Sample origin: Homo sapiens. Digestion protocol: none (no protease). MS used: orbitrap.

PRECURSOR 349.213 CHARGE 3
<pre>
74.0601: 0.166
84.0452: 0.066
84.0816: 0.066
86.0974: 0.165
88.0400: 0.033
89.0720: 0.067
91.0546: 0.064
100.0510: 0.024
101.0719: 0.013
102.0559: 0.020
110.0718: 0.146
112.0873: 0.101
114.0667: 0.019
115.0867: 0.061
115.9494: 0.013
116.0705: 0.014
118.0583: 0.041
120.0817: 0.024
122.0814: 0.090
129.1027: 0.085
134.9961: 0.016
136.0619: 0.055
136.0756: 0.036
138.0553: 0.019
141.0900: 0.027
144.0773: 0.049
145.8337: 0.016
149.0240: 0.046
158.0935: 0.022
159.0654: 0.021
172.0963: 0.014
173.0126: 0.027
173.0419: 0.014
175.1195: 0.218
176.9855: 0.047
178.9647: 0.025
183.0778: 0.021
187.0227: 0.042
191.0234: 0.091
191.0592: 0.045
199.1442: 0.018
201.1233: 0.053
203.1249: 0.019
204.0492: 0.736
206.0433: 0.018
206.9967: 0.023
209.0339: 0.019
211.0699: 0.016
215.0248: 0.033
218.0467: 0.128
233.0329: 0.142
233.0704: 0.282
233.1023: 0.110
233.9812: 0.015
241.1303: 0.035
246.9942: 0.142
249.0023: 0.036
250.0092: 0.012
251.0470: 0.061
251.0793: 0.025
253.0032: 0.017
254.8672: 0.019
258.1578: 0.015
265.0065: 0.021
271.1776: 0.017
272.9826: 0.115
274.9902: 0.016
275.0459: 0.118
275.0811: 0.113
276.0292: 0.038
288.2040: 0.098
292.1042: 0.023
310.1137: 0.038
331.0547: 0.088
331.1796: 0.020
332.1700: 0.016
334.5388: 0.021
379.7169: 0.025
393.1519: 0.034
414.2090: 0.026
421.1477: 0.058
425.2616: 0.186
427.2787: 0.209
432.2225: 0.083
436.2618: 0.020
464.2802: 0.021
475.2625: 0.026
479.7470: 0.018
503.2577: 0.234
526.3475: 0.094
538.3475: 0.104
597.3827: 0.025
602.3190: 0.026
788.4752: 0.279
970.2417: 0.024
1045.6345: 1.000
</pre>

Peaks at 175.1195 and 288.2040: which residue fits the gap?
The separation is 113.0845, consistent with leucine or isoleucine (L/I) at residue mass 113.0841.

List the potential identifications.
#1 TRSSAVRLR - 99%

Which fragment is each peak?
ion	m/z
y7	788.4752
b5	503.2577
y1	175.1195
y3-17	427.2787
a1	74.0601
immonium L/I	86.0974
immonium R-17	112.0873
y2	288.2040
y4-17	526.3475
b4	432.2225
b2-17	241.1303
a5	475.2625
b4-18	414.2090
b6	602.3190
b7^2+	379.7169
y5-17	597.3827
y1-17	158.0935
y8-17^2+	464.2802
b8^2+	436.2618
y2-17	271.1776
b2	258.1578

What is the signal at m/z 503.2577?
The peak at m/z 503.2577 comes from b5, that is, the first 5 residues (TRSSA), charge 1+.

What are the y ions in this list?
y1, y2 and y7.

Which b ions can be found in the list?
b2, b4, b5, b6, b7 and b8.